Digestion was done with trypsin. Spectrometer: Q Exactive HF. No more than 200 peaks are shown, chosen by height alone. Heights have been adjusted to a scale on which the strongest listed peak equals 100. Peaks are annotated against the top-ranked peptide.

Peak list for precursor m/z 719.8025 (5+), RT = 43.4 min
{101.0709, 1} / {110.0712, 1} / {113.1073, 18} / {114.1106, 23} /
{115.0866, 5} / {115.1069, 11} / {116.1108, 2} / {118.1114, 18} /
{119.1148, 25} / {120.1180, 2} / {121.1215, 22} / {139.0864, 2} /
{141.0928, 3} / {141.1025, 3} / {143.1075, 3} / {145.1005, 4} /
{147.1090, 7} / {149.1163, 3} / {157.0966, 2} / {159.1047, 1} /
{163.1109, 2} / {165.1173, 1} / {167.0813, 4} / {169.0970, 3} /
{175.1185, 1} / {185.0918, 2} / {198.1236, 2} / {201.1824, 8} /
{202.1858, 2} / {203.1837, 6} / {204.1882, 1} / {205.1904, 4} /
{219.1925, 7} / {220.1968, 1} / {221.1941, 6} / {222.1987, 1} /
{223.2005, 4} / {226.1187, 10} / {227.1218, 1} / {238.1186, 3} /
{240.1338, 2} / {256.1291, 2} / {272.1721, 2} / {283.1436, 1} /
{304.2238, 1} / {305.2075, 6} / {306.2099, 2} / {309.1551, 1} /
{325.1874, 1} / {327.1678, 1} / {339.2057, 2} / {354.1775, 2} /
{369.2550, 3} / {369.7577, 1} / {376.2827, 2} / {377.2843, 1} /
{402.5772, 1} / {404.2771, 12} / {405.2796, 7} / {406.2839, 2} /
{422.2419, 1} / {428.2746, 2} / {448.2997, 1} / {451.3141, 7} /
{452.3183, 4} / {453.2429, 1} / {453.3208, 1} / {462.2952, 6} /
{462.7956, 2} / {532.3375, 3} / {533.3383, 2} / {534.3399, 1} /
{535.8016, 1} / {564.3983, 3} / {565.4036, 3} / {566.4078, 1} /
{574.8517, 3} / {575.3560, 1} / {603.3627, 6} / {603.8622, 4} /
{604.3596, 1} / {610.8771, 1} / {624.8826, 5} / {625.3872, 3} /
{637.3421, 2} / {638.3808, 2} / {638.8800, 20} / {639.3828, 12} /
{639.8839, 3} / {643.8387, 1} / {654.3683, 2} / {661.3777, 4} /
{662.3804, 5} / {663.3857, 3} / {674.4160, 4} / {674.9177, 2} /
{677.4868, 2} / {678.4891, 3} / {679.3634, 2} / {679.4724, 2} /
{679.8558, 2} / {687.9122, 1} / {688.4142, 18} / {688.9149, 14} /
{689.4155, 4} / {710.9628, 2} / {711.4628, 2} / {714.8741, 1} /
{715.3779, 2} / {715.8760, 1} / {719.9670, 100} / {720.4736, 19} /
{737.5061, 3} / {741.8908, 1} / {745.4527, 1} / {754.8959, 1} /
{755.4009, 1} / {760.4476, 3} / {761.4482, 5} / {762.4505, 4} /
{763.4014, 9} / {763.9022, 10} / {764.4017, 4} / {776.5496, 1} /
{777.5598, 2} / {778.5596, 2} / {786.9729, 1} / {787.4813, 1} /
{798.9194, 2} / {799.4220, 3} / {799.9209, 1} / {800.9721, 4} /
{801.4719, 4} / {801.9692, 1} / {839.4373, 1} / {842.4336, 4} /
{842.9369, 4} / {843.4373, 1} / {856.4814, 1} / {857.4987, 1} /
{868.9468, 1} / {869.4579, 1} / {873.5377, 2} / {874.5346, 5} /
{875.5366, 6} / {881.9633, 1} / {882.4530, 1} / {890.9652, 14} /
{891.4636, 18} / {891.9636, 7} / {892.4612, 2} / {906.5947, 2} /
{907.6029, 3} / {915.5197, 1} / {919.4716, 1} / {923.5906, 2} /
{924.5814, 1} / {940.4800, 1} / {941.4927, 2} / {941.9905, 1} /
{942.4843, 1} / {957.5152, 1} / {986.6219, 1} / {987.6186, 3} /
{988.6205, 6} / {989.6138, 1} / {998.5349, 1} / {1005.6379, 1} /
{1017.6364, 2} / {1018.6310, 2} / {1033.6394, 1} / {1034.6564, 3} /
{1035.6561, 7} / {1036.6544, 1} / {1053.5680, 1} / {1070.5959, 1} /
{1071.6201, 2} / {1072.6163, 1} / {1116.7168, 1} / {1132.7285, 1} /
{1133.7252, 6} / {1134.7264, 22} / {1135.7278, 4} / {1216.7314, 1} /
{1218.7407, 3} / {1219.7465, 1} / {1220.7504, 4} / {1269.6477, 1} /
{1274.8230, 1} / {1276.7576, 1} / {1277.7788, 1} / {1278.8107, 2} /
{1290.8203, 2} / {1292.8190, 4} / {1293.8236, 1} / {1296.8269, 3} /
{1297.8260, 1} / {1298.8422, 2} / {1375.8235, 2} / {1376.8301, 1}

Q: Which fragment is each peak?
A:
ion	m/z
y1 +R	175.1185
y2 +P	272.1721
y3 +R	428.2746
y5 +PE	654.3683
y6 +T	755.4009
y8 +TT	957.5152
y9 +L	1070.5959
y9++	535.8016
y11++ +SE	643.8387
y12++ +A	679.3634
y12+++	453.2429
y13++ +A	714.8741
y14++ +P	763.4014
y15++ +A	798.9194
y16++ +S	842.4336
y17++ +P	890.9652
y18++ +T	941.4927
y26+++	891.4636
b1 +(+304.21)-K(+304.21)	737.5061
b1++	369.2550
b2 +W	923.5906
b2++	462.2952
b4++ +PQ	574.8517
b5++ +G	603.3627
b6 +A	1276.7576
b6++	638.8800
b7 +V	1375.8235
b7++	688.4142
b9++ +PQ	800.9721
b10++ +L	857.4987
y5-NH3	637.3421
y7-NH3	839.4373
y8-NH3	940.4800
y9-NH3	1053.5680
y11-NH3	1269.6477
y14-NH3++	754.8959
y17-H2O++	881.9633
y17-NH3++	882.4530
internal PSA-H2O	238.1186
internal APA	240.1338
internal PSA	256.1291
internal VPQ	325.1874
internal SAPA	327.1678
internal PQGA	354.1775
imm. Q	101.0709
reporter	113.1073
reporter	114.1106
reporter	115.1069
reporter	116.1108
reporter	118.1114
reporter	119.1148
reporter	120.1180
reporter	121.1215
b1++ isotope	369.7577
b2++ isotope	462.7956
b4++ isotope	575.3560
b5++ isotope	603.8622
b5++ 2nd isotope	604.3596
b6++ isotope	639.3828
b6++ 2nd isotope	639.8839
b7++ isotope	688.9149
b7++ 2nd isotope	689.4155
y13++ isotope	715.3779
y13++ 2nd isotope	715.8760
y14++ isotope	763.9022
y14++ 2nd isotope	764.4017
y15++ isotope	799.4220
y15++ 2nd isotope	799.9209
b9++ isotope	801.4719
b9++ 2nd isotope	801.9692
y16++ isotope	842.9369
y16++ 2nd isotope	843.4373
y18++ isotope	941.9905
y18++ 2nd isotope	942.4843
b7 isotope	1376.8301

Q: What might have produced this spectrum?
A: (+304.21)-K(+304.21)WPQGAVPQLTPSAPAASELTTTPERPR
Posterior probability: 99%
Not ruled out: none

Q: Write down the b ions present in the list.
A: b1, b2, b4, b5, b6, b7, b9 and b10.